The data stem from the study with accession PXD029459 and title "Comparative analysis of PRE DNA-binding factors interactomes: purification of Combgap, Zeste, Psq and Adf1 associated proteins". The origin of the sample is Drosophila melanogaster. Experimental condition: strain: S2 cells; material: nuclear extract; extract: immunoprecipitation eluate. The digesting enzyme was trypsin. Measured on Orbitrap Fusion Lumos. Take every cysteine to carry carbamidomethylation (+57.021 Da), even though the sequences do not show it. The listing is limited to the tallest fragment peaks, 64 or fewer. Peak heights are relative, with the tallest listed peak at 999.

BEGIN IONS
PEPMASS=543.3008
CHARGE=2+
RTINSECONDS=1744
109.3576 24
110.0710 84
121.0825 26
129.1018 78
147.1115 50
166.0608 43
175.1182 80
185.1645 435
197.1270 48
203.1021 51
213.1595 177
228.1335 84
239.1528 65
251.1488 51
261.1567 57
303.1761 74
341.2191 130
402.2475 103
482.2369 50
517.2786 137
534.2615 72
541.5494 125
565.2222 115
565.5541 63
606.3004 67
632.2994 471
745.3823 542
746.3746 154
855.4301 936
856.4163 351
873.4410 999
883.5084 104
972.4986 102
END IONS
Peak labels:
175.1182: y1 +R
303.1761: y2 +Q
402.2475: y3 +V
517.2786: y4 +D
632.2994: y5 +D
745.3823: y6 +L
873.4410: y7 +Q
972.4986: y8 +V
213.1595: b2 +IV
341.2191: b3 +Q
855.4301: y7-H2O
856.4163: y7-NH3
185.1645: a2
228.1335: internal VQ
Interpretation: IVQLDDVQR [99%]
Modified residues: none | Precursor error: -0.6 ppm | Explained intensity: 78% | Bonds covered: 8 of 8